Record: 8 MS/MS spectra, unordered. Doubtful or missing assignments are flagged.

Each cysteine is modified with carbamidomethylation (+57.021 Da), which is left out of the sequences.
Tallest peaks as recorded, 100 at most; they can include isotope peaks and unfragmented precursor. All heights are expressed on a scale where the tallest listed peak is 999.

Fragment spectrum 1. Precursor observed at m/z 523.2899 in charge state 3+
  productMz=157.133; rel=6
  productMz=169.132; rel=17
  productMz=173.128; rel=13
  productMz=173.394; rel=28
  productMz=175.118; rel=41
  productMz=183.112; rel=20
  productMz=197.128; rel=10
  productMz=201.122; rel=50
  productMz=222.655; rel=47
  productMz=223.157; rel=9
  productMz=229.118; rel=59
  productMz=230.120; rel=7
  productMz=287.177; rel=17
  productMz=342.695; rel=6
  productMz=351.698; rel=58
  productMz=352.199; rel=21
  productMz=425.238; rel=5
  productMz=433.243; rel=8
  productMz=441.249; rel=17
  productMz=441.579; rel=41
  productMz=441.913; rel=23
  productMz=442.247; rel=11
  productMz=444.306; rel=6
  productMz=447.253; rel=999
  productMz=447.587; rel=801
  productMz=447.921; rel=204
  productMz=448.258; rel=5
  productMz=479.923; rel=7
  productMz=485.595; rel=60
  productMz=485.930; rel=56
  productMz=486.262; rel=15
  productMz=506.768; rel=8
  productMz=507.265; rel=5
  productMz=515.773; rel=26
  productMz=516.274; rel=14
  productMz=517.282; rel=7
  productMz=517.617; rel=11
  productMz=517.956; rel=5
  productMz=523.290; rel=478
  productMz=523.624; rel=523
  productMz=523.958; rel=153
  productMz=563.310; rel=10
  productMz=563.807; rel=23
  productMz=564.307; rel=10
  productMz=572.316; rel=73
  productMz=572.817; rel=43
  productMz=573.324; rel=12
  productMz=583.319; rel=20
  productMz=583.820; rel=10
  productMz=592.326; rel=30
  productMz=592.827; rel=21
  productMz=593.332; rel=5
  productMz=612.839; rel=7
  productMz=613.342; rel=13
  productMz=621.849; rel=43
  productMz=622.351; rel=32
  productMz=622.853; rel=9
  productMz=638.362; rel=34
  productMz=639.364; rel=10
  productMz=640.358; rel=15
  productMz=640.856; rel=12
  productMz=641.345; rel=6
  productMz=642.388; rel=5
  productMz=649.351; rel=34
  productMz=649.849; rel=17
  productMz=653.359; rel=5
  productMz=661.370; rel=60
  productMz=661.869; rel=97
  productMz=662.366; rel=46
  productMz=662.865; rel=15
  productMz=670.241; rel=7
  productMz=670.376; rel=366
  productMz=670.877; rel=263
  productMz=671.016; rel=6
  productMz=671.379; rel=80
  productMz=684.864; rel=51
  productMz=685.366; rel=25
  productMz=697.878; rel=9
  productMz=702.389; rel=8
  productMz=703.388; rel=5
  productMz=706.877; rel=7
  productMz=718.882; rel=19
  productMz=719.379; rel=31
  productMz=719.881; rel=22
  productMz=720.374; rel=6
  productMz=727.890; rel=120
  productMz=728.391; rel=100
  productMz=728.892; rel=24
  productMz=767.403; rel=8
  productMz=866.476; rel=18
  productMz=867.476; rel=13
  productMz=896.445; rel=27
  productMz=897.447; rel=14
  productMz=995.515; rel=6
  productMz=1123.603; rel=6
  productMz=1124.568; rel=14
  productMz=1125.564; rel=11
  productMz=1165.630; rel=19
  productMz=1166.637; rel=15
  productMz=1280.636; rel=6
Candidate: IDPVIGRDEEIRR (prob. 99%)
Theoretical neutral mass: 1566.8478 Da; Precursor error: +0.0 ppm; Protein match: Chaperone protein ClpB (clpB, A0A0D8FVV8); Position in protein: 165-177; Protein's organism: Ferrimicrobium acidiphilum; Neutral mass: 1566.848 Da
Ions assigned: 175.118 -> y1 +R; 444.306 -> y3 +IR; 222.655 -> y3++; 287.177 -> y4++ +E; 702.389 -> y5 +E; 351.698 -> y5++; 515.773 -> y8++ +GRD; 572.316 -> y9++ +I; 621.849 -> y10++ +V; 670.376 -> y11++ +P; 447.253 -> y11+++; 727.890 -> y12++ +D; 485.595 -> y12+++; 229.118 -> b2 +ID; 425.238 -> b4 +PV; 866.476 -> b8; 995.515 -> b9 +E; 1124.568 -> b10 +E; 342.695 -> y5-H2O++; 506.768 -> y8-H2O++; 563.310 -> y9-H2O++; 563.807 -> y9-NH3++; 612.839 -> y10-H2O++; 613.342 -> y10-NH3++; 661.370 -> y11-H2O++; 661.869 -> y11-NH3++; 718.882 -> y12-H2O++; 719.379 -> y12-NH3++; 201.122 -> a2; 517.617 -> precursor-NH3+++; 523.290 -> precursor+++; 169.132 -> int(PV-CO); 197.128 -> int(PV); 638.362 -> int(PVIGRD); 223.157 -> y3++ isotope; 230.120 -> b2 isotope; 352.199 -> y5++ isotope; 447.587 -> y11+++ isotope; 447.921 -> y11+++ 2nd isotope; 448.258 -> y11+++ 3rd isotope; 485.930 -> y12+++ isotope; 486.262 -> y12+++ 2nd isotope; 507.265 -> y8-H2O++ isotope; 516.274 -> y8++ isotope; 517.956 -> precursor-NH3+++ isotope; 523.624 -> precursor+++ isotope; 523.958 -> precursor+++ 2nd isotope; 564.307 -> y9-NH3++ isotope; 572.817 -> y9++ isotope; 622.351 -> y10++ isotope; 622.853 -> y10++ 2nd isotope; 639.364 -> int(PVIGRD) isotope; 662.366 -> y11-NH3++ isotope; 662.865 -> y11-NH3++ 2nd isotope; 670.877 -> y11++ isotope; 671.379 -> y11++ 2nd isotope; 703.388 -> y5 isotope; 719.881 -> y12-NH3++ isotope; 728.391 -> y12++ isotope; 728.892 -> y12++ 2nd isotope; 867.476 -> b8 isotope; 1125.564 -> b10 isotope

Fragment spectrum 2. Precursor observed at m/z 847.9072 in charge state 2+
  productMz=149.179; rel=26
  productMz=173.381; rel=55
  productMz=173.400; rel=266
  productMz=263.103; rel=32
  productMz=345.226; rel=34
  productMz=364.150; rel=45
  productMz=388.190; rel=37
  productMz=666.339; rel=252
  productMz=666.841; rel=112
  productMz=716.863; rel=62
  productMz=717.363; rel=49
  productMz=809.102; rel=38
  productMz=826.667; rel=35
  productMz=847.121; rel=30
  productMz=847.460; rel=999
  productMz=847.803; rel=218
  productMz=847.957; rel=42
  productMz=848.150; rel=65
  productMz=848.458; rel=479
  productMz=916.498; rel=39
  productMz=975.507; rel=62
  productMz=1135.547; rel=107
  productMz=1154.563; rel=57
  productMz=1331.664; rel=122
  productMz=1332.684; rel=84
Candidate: DFTPVCTTELGEVAR (prob. 90%)
Theoretical neutral mass: 1693.7981 Da; Precursor error: +1.0 ppm; Protein match: Alkyl hydroperoxide reductase subunit C (FEAC_13370, A0A0D8FU90); Position in protein: 39-53; Protein's organism: Ferrimicrobium acidiphilum; Neutral mass: 1693.800 Da
Ions assigned: 345.226 -> y3 +VAR; 975.507 -> y9; 1135.547 -> y10 +C; 1331.664 -> y12 +PV; 666.339 -> y12++; 716.863 -> y13++ +T; 263.103 -> b2 +DF; 364.150 -> b3 +T; 666.841 -> y12++ isotope; 717.363 -> y13++ isotope

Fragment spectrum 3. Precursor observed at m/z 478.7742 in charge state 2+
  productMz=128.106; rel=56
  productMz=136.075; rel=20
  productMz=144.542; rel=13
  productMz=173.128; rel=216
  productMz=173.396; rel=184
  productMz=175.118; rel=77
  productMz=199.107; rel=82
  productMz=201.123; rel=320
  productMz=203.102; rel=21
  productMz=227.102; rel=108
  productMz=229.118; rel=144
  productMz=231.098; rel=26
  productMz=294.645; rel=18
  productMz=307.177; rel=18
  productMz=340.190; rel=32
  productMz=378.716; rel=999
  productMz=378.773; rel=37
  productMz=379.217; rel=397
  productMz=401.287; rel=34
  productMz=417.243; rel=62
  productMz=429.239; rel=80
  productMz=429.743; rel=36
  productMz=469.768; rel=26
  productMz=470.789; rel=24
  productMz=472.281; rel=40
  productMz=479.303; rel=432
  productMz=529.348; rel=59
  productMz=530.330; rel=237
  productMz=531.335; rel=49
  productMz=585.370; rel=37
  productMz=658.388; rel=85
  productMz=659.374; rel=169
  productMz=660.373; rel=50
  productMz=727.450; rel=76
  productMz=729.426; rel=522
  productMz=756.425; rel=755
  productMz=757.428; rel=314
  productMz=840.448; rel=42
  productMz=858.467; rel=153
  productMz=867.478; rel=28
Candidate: VTPELLER (prob. 99%)
Theoretical neutral mass: 955.5338 Da; Precursor error: +0.0 ppm; Protein match: Aminotransferase (FEAC_05990, A0A0D8FWK7); Position in protein: 155-162; Protein's organism: Ferrimicrobium acidiphilum; Neutral mass: 955.534 Da
Ions assigned: 175.118 -> y1 +R; 417.243 -> y3 +LE; 530.330 -> y4 +L; 659.374 -> y5 +E; 756.425 -> y6 +P; 378.716 -> y6++; 429.239 -> y7++ +T; 201.123 -> b2 +VT; 840.448 -> y7-NH3; 173.128 -> a2; 469.768 -> precursor-H2O++; 199.107 -> int(TP); 227.102 -> int(PE); 379.217 -> y6++ isotope; 429.743 -> y7++ isotope; 531.335 -> y4 isotope; 660.373 -> y5 isotope; 757.428 -> y6 isotope
Likely also present: VEAEQLLR/2 at m/z 479.27, with 229.118 -> b2; 401.287 -> y3; 529.348 -> y4; 658.388 -> y5; 729.426 -> y6; 858.467 -> y7

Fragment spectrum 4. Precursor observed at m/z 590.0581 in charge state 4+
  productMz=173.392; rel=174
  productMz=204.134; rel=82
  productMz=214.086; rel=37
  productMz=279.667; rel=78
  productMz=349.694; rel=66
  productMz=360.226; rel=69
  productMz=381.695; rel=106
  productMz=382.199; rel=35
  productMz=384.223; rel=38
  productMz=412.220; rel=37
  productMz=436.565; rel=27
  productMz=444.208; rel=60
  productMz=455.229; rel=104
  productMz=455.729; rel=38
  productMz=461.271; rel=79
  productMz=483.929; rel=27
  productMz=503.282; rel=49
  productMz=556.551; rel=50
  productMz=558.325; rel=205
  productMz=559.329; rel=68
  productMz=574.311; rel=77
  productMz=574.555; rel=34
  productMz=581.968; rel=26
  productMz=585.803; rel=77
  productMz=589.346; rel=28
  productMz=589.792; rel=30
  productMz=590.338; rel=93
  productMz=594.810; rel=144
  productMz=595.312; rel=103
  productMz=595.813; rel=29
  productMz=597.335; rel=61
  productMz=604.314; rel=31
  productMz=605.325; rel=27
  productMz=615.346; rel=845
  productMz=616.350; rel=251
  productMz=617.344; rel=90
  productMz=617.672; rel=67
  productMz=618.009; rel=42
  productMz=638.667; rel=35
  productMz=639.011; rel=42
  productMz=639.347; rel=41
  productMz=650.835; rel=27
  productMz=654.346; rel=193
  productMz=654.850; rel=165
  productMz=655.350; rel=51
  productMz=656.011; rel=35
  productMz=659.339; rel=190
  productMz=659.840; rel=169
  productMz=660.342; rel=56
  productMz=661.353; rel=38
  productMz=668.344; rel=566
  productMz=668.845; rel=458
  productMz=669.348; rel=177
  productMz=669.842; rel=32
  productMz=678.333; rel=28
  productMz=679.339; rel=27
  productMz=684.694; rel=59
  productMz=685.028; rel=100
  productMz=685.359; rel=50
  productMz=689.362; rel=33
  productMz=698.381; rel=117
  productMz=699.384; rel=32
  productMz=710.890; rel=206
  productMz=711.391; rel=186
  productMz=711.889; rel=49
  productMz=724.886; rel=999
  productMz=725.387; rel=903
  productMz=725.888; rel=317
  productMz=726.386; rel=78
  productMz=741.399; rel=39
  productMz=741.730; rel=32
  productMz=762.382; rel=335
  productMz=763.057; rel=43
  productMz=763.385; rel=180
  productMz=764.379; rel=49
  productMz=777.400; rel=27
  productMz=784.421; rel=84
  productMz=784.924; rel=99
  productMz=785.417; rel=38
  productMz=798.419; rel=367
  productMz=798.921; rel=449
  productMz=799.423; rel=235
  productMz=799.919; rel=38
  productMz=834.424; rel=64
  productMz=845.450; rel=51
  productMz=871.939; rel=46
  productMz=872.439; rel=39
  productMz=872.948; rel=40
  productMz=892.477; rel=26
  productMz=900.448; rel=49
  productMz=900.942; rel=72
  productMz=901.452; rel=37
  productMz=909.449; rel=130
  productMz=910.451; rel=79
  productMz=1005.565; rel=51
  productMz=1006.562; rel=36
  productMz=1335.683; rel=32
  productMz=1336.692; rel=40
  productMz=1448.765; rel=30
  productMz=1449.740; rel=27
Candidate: AGLSDPHRPIGSFLFM(+15.99)GPTGVGK (prob. 99%)
Theoretical neutral mass: 2356.1998 Da; Precursor error: +1.5 ppm; Protein match: Chaperone protein ClpB (clpB, A0A0D8FVV8); Position in protein: 580-602; Protein's organism: Ferrimicrobium acidiphilum; Neutral mass: 2356.203 Da
Ions assigned: 204.134 -> y2 +GK; 360.226 -> y4 +GV; 461.271 -> y5 +T; 558.325 -> y6 +P; 279.667 -> y6++; 615.346 -> y7 +G; 762.382 -> y8 +M(+15.99); 381.695 -> y8++; 909.449 -> y9 +F; 455.229 -> y9++; 638.667 -> y18+++; 444.208 -> b5; 834.424 -> b8 +PHR; 594.810 -> b12++; 1335.683 -> b13 +F; 668.344 -> b13++; 1448.765 -> b14 +L; 724.886 -> b14++; 798.419 -> b15++ +F; 871.939 -> b16++ +M(+15.99); 900.448 -> b17++ +G; 597.335 -> y7-H2O; 698.381 -> y8-CH4SO; 349.694 -> y8-CH4SO++; 845.450 -> y9-CH4SO; 659.339 -> b13-H2O++; 585.803 -> precursor-NH3++++; 412.220 -> int(PTGVG); 382.199 -> y8++ isotope; 455.729 -> y9++ isotope; 559.329 -> y6 isotope; 595.312 -> b12++ isotope; 595.813 -> b12++ 2nd isotope; 616.350 -> y7 isotope; 659.840 -> b13-H2O++ isotope; 660.342 -> b13-H2O++ 2nd isotope; 668.845 -> b13++ isotope; 669.348 -> b13++ 2nd isotope; 699.384 -> y8-CH4SO isotope; 725.387 -> b14++ isotope; 725.888 -> b14++ 2nd isotope; 726.386 -> b14++ 3rd isotope; 763.385 -> y8 isotope; 798.921 -> b15++ isotope; 799.423 -> b15++ 2nd isotope; 799.919 -> b15++ 3rd isotope; 872.439 -> b16++ isotope; 872.948 -> b16++ 2nd isotope; 900.942 -> b17++ isotope; 910.451 -> y9 isotope; 1336.692 -> b13 isotope

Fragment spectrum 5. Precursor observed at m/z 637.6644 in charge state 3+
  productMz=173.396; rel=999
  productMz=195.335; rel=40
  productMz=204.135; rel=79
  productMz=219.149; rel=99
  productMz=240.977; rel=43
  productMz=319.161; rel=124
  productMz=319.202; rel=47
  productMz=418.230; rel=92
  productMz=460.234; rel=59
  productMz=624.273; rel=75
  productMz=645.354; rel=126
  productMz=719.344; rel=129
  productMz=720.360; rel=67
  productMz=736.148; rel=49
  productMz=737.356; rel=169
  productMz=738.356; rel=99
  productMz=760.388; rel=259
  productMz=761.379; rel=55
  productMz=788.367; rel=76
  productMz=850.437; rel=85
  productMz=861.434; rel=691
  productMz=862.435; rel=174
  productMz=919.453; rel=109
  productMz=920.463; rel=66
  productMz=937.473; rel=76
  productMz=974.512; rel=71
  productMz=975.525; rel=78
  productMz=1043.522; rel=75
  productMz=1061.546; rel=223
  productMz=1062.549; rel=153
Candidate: VFM(+15.99)ETLLSLTDNLVDGK (prob. 99%)
Theoretical neutral mass: 1909.9707 Da; Precursor error: +0.4 ppm; Protein match: NAD-specific glutamate dehydrogenase (gdhB, A0A0D8FYP6); Position in protein: 849-865; Protein's organism: Ferrimicrobium acidiphilum; Neutral mass: 1909.971 Da
Ions assigned: 204.135 -> y2 +GK; 319.161 -> y3 +D; 418.230 -> y4 +V; 645.354 -> y6 +NL; 760.388 -> y7 +D; 861.434 -> y8 +T; 974.512 -> y9 +L; 1061.546 -> y10 +S; 624.273 -> b5; 737.356 -> b6 +L; 850.437 -> b7 +L; 937.473 -> b8 +S; 719.344 -> b6-H2O; 919.453 -> b8-H2O; 219.149 -> a2; 738.356 -> b6 isotope; 862.435 -> y8 isotope; 920.463 -> b8-H2O isotope; 1062.549 -> y10 isotope

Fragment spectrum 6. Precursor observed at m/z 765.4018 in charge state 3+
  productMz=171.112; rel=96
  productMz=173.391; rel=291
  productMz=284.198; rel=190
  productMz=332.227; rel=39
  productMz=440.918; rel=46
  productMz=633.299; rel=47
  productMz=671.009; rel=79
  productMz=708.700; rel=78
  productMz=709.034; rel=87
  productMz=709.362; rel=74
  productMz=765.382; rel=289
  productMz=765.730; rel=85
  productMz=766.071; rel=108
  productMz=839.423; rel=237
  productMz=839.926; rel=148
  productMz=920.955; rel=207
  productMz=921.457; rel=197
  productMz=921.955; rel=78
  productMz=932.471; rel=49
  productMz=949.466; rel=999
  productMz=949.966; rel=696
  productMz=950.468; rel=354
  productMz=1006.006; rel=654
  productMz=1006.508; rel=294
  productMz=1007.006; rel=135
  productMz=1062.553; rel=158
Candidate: VAIIGYGSQGHAHALNLSDSGVK (prob. 60%)
Neutral mass: 2293.184 Da
Ions assigned: 839.423 -> y17++; 920.955 -> y18++ +Y; 949.466 -> y19++ +G; 1006.006 -> y20++ +I; 671.009 -> y20+++; 1062.553 -> y21++ +I; 708.700 -> y21+++; 171.112 -> b2 +VA; 284.198 -> b3 +I; 709.034 -> y21+++ isotope; 709.362 -> y21+++ 2nd isotope; 839.926 -> y17++ isotope; 921.457 -> y18++ isotope; 921.955 -> y18++ 2nd isotope; 949.966 -> y19++ isotope; 950.468 -> y19++ 2nd isotope; 1006.508 -> y20++ isotope; 1007.006 -> y20++ 2nd isotope

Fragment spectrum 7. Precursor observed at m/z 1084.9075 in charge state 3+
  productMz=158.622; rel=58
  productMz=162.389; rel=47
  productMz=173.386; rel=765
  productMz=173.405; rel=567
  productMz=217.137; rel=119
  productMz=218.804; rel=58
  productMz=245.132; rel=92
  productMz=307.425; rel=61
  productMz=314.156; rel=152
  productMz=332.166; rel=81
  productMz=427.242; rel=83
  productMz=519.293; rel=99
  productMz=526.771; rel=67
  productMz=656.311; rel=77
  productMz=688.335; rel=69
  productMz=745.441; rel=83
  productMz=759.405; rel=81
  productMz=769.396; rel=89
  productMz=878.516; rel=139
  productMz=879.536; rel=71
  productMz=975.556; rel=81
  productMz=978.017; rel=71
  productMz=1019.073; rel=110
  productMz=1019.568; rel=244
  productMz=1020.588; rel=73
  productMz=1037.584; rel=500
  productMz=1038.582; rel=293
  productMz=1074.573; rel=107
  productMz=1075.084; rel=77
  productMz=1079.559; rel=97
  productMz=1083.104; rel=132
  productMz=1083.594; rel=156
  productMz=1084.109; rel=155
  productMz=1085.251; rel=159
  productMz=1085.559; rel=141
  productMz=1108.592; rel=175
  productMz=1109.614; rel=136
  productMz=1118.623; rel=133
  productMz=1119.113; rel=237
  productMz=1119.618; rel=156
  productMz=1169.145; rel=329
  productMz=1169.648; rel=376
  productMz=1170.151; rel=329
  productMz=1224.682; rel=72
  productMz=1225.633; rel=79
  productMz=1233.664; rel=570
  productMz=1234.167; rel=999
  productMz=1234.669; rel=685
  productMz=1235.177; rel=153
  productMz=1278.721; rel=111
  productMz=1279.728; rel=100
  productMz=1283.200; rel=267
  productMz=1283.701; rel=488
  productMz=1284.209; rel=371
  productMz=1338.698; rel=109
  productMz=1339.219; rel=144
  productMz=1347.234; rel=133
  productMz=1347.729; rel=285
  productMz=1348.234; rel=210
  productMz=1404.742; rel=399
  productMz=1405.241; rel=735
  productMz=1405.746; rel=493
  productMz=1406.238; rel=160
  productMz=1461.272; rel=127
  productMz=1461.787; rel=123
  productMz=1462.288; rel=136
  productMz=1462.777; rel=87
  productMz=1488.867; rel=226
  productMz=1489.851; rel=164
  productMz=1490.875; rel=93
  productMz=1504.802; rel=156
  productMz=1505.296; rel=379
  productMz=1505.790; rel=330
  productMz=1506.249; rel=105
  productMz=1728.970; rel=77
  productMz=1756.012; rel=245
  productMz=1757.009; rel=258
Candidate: MLSIDQVETAQSGHPGLPLGLAPVAYTLFAR (prob. 99%)
Theoretical neutral mass: 3251.7013 Da; Precursor error: -0.2 ppm; Protein match: Transketolase (tkt3, A0A0D8FUT9); Position in protein: 14-44; Protein's organism: Ferrimicrobium acidiphilum; Neutral mass: 3251.701 Da
Ions assigned: 1037.584 -> y9; 519.293 -> y9++; 1278.721 -> y12 +GLA; 1488.867 -> y14 +PL; 1756.012 -> y17 +PGL; 878.516 -> y17++; 975.556 -> y19++ +GH; 1019.073 -> y20++ +S; 1083.104 -> y21++ +Q; 1118.623 -> y22++ +A; 1169.145 -> y23++ +T; 1233.664 -> y24++ +E; 1283.200 -> y25++ +V; 1347.234 -> y26++ +Q; 1404.742 -> y27++ +D; 1461.272 -> y28++ +I; 1504.802 -> y29++ +S; 245.132 -> b2 +ML; 332.166 -> b3 +S; 688.335 -> b6 +IDQ; 1108.592 -> b22++; 1019.568 -> y9-H2O; 1074.573 -> y21-NH3++; 1109.614 -> y22-H2O++; 1338.698 -> y26-NH3++; 314.156 -> b3-H2O; 427.242 -> b4-H2O; 769.396 -> b7-H2O; 217.137 -> a2; 1038.582 -> y9 isotope; 1075.084 -> y21-NH3++ isotope; 1169.648 -> y23++ isotope; 1170.151 -> y23++ 2nd isotope; 1234.167 -> y24++ isotope; 1234.669 -> y24++ 2nd isotope; 1235.177 -> y24++ 3rd isotope; 1279.728 -> y12 isotope; 1283.701 -> y25++ isotope; 1284.209 -> y25++ 2nd isotope; 1347.729 -> y26++ isotope; 1348.234 -> y26++ 2nd isotope; 1405.241 -> y27++ isotope; 1405.746 -> y27++ 2nd isotope; 1406.238 -> y27++ 3rd isotope; 1505.296 -> y29++ isotope; 1505.790 -> y29++ 2nd isotope; 1757.009 -> y17 isotope

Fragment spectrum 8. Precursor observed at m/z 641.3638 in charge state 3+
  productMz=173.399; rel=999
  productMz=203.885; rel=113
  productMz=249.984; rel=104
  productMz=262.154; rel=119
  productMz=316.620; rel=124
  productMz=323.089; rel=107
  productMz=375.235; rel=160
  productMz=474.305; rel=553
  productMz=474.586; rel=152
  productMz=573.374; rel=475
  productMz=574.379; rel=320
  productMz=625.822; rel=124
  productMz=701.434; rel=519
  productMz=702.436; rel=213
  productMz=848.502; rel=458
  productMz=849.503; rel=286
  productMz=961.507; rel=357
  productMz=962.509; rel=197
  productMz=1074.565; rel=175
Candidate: AKEYILAGDIFQVVLSR (prob. 90%)
Theoretical neutral mass: 1921.0673 Da; Precursor error: +1.2 ppm; Protein match: Anthranilate synthase component 1 (trpE, A0A0D8FUL2); Position in protein: 234-250; Protein's organism: Ferrimicrobium acidiphilum; Neutral mass: 1921.070 Da
Ions assigned: 262.154 -> y2 +SR; 375.235 -> y3 +L; 474.305 -> y4 +V; 573.374 -> y5 +V; 701.434 -> y6 +Q; 848.502 -> y7 +F; 961.507 -> b9; 574.379 -> y5 isotope; 702.436 -> y6 isotope; 849.503 -> y7 isotope; 962.509 -> b9 isotope

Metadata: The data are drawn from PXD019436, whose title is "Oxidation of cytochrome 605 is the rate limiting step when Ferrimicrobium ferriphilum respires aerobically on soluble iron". The sample under study is from Ferrimicrobium acidiphilum DSM 19497. Digested with trypsin. The measurements used Orbitrap Fusion as the mass spectrometer and HCD for fragmentation.